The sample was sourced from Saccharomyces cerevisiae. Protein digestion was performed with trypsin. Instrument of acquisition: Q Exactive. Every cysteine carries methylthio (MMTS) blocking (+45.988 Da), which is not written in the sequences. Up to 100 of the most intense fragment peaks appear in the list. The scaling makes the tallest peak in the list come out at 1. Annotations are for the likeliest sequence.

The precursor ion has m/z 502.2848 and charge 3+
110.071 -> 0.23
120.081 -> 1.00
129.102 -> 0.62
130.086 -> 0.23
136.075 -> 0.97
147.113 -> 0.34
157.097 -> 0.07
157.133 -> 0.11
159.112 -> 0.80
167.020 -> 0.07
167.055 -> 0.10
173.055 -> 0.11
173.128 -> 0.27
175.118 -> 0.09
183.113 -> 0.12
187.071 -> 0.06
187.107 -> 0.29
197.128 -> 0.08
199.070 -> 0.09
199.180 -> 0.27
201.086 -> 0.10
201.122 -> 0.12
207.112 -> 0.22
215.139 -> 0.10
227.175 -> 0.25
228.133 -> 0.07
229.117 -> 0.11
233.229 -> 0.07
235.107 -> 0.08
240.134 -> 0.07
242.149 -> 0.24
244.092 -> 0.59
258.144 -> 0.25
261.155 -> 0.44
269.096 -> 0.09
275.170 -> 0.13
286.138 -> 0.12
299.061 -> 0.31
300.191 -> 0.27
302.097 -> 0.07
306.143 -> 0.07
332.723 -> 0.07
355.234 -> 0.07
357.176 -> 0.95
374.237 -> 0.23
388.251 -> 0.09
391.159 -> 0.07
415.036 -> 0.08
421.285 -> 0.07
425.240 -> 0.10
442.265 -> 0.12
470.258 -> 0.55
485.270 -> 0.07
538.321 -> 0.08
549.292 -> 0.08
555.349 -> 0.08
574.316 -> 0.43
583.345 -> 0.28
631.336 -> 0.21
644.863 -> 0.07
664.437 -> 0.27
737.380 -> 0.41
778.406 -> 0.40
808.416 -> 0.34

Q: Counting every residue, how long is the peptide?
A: Number of residues: 13.

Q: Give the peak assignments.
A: 147.113 = y1; 275.170 = y2; 388.251 = y3; 631.336 = y5; 778.406 = y6; 187.107 = b2; 300.191 = b3; 129.102 = y1-18; 130.086 = y1-17; 258.144 = y2-17; 159.112 = a2; 391.159 = int(FNE); 120.081 = imm F

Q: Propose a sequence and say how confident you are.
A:
#1 SVILNSLFNEIQK, secure
Likely interfering peptide: IDGALILAYAELNK (3+), giving 229.117 = b2; 261.155 = y2; 286.138 = b3; 357.176 = b4; 374.237 = y3; 470.258 = b5; 574.316 = y5; 583.345 = b6; 737.380 = y6; 808.416 = y7